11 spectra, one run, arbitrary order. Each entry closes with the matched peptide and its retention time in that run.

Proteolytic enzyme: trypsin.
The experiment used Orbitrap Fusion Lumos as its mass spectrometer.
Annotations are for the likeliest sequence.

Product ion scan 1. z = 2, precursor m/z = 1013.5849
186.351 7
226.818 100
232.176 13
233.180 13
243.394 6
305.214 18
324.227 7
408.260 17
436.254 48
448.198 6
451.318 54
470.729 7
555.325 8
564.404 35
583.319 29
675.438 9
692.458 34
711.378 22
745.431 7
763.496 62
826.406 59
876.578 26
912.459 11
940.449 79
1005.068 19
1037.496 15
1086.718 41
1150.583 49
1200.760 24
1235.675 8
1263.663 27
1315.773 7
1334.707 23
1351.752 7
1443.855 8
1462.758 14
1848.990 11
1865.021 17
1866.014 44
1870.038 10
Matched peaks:
* 451.318 = y1+ +K(+304.21)
* 564.404 = y2+ +L
* 692.458 = y3+ +Q
* 763.496 = y4+ +A
* 876.578 = y5+ +L
* 1086.718 = y7+ +PL
* 1200.760 = y8+ +N
* 1315.773 = y9+ +D
* 1443.855 = y10+ +Q
* 436.254 = b1+ +(+304.21)-M
* 583.319 = b2+ +F
* 711.378 = b3+ +Q
* 826.406 = b4+ +D
* 940.449 = b5+ +N
* 1037.496 = b6+ +P
* 1150.583 = b7+ +L
* 1263.663 = b8+ +L
* 1334.707 = b9+ +A
* 1462.758 = b10+ +Q
* 675.438 = y3-NH3+
* 408.260 = a1+
* 555.325 = a2+
* 912.459 = a5+
* 1235.675 = a8+
* 1005.068 = parent-NH3++
* 324.227 = internal PLL
* 305.214 = intact tag
Peptide: (+304.21)-MFQDNPLLAQLK(+304.21) 0.99
Eluted at 87.4 min

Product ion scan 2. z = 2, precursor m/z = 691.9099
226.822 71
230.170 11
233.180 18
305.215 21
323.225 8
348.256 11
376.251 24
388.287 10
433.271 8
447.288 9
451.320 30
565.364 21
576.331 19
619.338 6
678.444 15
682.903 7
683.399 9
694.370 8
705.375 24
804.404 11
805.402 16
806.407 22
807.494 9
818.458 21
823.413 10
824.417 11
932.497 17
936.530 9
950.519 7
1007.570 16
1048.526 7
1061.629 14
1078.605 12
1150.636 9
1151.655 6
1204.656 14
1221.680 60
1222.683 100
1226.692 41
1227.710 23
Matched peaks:
* 451.320 = y1+ +K(+304.21)
* 565.364 = y2+ +N
* 678.444 = y3+ +L
* 807.494 = y4+ +E
* 936.530 = y5+ +E
* 1007.570 = y6+ +A
* 376.251 = b1+ +(+304.21)-A
* 447.288 = b2+ +A
* 576.331 = b3+ +E
* 705.375 = b4+ +E
* 818.458 = b5+ +L
* 932.497 = b6+ +N
* 348.256 = a1+
* 682.903 = parent-H2O++
* 683.399 = parent-NH3++
* 305.215 = intact tag
Peptide: (+304.21)-AAEELNK(+304.21) 0.99
Eluted at 46.4 min

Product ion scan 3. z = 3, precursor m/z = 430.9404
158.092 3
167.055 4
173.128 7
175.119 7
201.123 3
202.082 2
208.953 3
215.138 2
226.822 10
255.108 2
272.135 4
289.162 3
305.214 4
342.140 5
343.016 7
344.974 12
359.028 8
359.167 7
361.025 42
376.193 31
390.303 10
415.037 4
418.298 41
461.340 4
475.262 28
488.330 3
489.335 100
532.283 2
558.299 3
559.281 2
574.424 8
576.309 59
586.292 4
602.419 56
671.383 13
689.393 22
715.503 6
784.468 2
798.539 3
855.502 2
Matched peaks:
* 175.119 = y1+ +R
* 289.162 = y2+ +N
* 376.193 = y3+ +S
* 475.262 = y4+ +V
* 576.309 = y5+ +T
* 689.393 = y6+ +L
* 418.298 = b1+ +(+304.21)-I
* 489.335 = b2+ +A
* 602.419 = b3+ +I
* 715.503 = b4+ +L
* 158.092 = y1-NH3+
* 272.135 = y2-NH3+
* 359.167 = y3-NH3+
* 558.299 = y5-H2O+
* 559.281 = y5-NH3+
* 671.383 = y6-H2O+
* 784.468 = y7-H2O+
* 855.502 = y8-H2O+
* 798.539 = b5-H2O+
* 390.303 = a1+
* 461.340 = a2+
* 574.424 = a3+
* 173.128 = internal TV-CO
* 201.123 = internal TV
* 202.082 = internal SN
* 215.138 = internal LT
* 305.214 = intact tag
Peptide: (+304.21)-IAILTVSNR 0.99
Eluted at 70.5 min

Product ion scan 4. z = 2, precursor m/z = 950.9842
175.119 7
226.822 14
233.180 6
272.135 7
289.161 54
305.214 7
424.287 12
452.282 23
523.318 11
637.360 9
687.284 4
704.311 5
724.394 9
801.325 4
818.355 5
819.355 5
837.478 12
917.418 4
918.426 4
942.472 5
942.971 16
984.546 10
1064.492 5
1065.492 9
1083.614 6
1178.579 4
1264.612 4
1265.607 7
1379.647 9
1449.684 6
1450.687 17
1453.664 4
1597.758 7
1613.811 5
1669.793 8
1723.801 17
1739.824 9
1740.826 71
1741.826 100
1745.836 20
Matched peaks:
* 175.119 = y1+ +R
* 289.161 = y2+ +N
* 704.311 = y5+ +NWD
* 818.355 = y6+ +N
* 917.418 = y7+ +V
* 1064.492 = y8+ +F
* 1264.612 = y10+ +SL
* 1449.684 = y12+ +AN
* 452.282 = b1+ +(+304.21)-F
* 523.318 = b2+ +A
* 637.360 = b3+ +N
* 724.394 = b4+ +S
* 837.478 = b5+ +L
* 984.546 = b6+ +F
* 1083.614 = b7+ +V
* 272.135 = y2-NH3+
* 687.284 = y5-NH3+
* 801.325 = y6-NH3+
* 424.287 = a1+
* 942.472 = parent-NH3++
* 305.214 = intact tag
* 819.355 = y6+ isotope
* 918.426 = y7+ isotope
Peptide: (+304.21)-FANSLFVNNWDNR 0.99
Eluted at 82.7 min

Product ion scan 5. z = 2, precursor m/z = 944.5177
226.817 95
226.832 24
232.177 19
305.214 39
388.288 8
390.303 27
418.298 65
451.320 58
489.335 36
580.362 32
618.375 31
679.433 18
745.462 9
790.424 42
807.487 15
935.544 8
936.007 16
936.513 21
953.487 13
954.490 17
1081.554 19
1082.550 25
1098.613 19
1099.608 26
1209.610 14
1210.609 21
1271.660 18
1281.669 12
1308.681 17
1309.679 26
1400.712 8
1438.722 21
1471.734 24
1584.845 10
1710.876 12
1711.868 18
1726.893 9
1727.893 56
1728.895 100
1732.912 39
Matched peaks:
* 451.320 = y1+ +K(+304.21)
* 580.362 = y2+ +E
* 679.433 = y3+ +V
* 807.487 = y4+ +Q
* 935.544 = y5+ +Q
* 1098.613 = y6+ +Y
* 418.298 = b1+ +(+304.21)-L
* 489.335 = b2+ +A
* 618.375 = b3+ +E
* 790.424 = b5+ +GD
* 953.487 = b6+ +Y
* 1081.554 = b7+ +Q
* 1209.610 = b8+ +Q
* 1308.681 = b9+ +V
* 390.303 = a1+
* 936.007 = parent-NH3++
* 305.214 = intact tag
* 936.513 = parent-NH3++ isotope
* 1082.550 = b7+ isotope
* 1099.608 = y6+ isotope
* 1210.609 = b8+ isotope
* 1309.679 = b9+ isotope
Peptide: (+304.21)-LAEGDYQQVEK(+304.21) 0.99
Eluted at 55.8 min

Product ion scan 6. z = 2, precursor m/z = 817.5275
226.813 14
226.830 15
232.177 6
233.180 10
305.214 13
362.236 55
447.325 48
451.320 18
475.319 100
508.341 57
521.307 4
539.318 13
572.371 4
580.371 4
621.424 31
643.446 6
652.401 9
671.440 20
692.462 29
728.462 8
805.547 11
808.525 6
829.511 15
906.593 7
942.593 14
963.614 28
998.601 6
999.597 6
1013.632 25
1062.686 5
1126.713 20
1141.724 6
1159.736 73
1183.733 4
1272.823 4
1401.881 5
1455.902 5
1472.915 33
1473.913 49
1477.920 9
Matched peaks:
* 451.320 = y1+ +K(+304.21)
* 508.341 = y2+ +G
* 621.424 = y3+ +I
* 692.462 = y4+ +A
* 805.547 = y5+ +L
* 906.593 = y6+ +T
* 963.614 = y7+ +G
* 1062.686 = y8+ +V
* 1159.736 = y9+ +P
* 580.371 = y9++
* 1272.823 = y10+ +I
* 362.236 = b1+ +(+304.21)-G
* 475.319 = b2+ +I
* 572.371 = b3+ +P
* 671.440 = b4+ +V
* 728.462 = b5+ +G
* 829.511 = b6+ +T
* 942.593 = b7+ +L
* 1013.632 = b8+ +A
* 1126.713 = b9+ +I
* 1183.733 = b10+ +G
* 1141.724 = y9-H2O+
* 447.325 = a2+
* 643.446 = a4+
* 808.525 = parent-H2O++
* 539.318 = internal PVGTLA
* 305.214 = intact tag
Peptide: (+304.21)-GIPVGTLAIGK(+304.21) 0.99
Eluted at 76.4 min

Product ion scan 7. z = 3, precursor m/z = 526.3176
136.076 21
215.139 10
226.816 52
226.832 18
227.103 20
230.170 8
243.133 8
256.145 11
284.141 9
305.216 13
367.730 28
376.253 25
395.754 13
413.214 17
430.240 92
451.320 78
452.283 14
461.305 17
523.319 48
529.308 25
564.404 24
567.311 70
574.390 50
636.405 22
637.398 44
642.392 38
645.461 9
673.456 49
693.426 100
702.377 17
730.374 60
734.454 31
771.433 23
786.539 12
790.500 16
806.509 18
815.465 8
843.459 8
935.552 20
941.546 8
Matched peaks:
* 430.240 = y4+
* 529.308 = y5+ +V
* 642.392 = y6+ +L
* 771.433 = y7+ +E
* 941.546 = y9+ +GL
* 376.253 = b1+ +(+304.21)-A
* 523.319 = b2+ +F
* 636.405 = b3+ +I
* 693.426 = b4+ +G
* 806.509 = b5+ +L
* 935.552 = b6+ +E
* 413.214 = y4-NH3+
* 305.216 = intact tag
Peptide: (+304.21)-AFIGLELVPGTR 0.99
Eluted at 85.9 min

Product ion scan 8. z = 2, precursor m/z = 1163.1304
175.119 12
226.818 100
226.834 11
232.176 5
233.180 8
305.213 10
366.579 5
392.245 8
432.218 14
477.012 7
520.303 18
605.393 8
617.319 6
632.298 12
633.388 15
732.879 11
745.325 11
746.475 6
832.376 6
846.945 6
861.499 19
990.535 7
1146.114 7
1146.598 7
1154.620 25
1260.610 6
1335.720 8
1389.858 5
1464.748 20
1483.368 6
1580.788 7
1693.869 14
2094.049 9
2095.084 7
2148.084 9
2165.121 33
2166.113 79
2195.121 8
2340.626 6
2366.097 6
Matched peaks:
* 175.119 = y1+ +R
* 432.218 = y3+ +QE
* 632.298 = y5+ +AE
* 832.376 = y7+ +AE
* 1335.720 = y9+ +AK(+304.21)
* 1464.748 = y10+ +E
* 732.879 = y10++
* 846.945 = y12++ +LD
* 392.245 = b1+ +(+304.21)-S
* 520.303 = b2+ +Q
* 633.388 = b3+ +I
* 746.475 = b4+ +L
* 861.499 = b5+ +D
* 990.535 = b6+ +E
* 605.393 = a3+
* 1154.620 = parent-NH3++
* 305.213 = intact tag
Peptide: (+304.21)-SQILDEAK(+304.21)AEAEQER 0.99
Eluted at 66.1 min

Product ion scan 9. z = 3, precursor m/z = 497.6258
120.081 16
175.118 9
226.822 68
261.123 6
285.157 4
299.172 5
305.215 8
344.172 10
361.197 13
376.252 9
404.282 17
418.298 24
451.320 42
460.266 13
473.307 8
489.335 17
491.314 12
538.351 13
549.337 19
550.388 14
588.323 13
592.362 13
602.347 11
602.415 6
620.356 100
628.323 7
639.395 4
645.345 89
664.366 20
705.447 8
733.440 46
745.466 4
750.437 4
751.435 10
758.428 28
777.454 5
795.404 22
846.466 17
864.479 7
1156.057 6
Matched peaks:
* 175.118 = y1+ +R
* 361.197 = y2+ +W
* 460.266 = y3+ +V
* 588.323 = y4+ +Q
* 645.345 = y5+ +G
* 758.428 = y6+ +I
* 404.282 = b1+ +(+304.21)-V
* 491.314 = b2+ +S
* 620.356 = b3+ +E
* 733.440 = b4+ +I
* 344.172 = y2-NH3+
* 628.323 = y5-NH3+
* 473.307 = b2-H2O+
* 602.347 = b3-H2O+
* 592.362 = a3+
* 705.447 = a4+
* 285.157 = internal GQV
* 299.172 = internal IGQ
* 305.215 = intact tag
Peptide: (+304.21)-VSEIIGQVWR 0.99
Eluted at 84.9 min

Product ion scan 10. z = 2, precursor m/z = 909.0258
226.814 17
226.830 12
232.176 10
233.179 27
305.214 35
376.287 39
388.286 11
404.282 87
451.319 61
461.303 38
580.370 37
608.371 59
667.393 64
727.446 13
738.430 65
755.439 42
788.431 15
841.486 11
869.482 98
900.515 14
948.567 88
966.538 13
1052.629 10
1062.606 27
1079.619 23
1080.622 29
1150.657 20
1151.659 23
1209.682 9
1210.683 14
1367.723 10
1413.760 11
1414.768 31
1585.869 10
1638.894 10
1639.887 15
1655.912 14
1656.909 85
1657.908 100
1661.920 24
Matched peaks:
* 451.319 = y1+ +K(+304.21)
* 667.393 = y3+ +SE
* 738.430 = y4+ +A
* 948.567 = y6+ +PI
* 1062.606 = y7+ +N
* 1209.682 = y8+ +F
* 1413.760 = y10+ +GF
* 404.282 = b1+ +(+304.21)-V
* 461.303 = b2+ +G
* 608.371 = b3+ +F
* 755.439 = b4+ +F
* 869.482 = b5+ +N
* 966.538 = b6+ +P
* 1079.619 = b7+ +I
* 1150.657 = b8+ +A
* 376.287 = a1+
* 727.446 = a4+
* 841.486 = a5+
* 900.515 = parent-NH3++
* 305.214 = intact tag
* 1080.622 = b7+ isotope
* 1151.659 = b8+ isotope
* 1210.683 = y8+ isotope
Peptide: (+304.21)-VGFFNPIASEK(+304.21) 0.99
Eluted at 82.4 min

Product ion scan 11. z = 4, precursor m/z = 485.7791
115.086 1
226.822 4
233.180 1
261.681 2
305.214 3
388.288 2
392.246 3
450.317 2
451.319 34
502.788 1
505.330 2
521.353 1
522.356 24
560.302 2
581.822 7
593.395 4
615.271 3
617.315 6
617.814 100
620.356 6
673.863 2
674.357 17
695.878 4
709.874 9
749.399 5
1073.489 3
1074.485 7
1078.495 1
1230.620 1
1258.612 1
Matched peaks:
* 451.319 = y1+ +K(+304.21)
* 522.356 = y2+ +A
* 261.681 = y2++
* 593.395 = y3+ +A
* 392.246 = b1+ +(+304.21)-S
* 505.330 = b2+ +L
* 620.356 = b3+ +D
* 749.399 = b4+ +E
* 502.788 = b6++ +VR
* 560.302 = b7++ +D
* 617.814 = b8++ +D
* 674.357 = b9++ +I
* 709.874 = b10++ +A
* 305.214 = intact tag
Peptide: (+304.21)-SLDEVRDDIAAK(+304.21) 0.99
Eluted at 62.6 min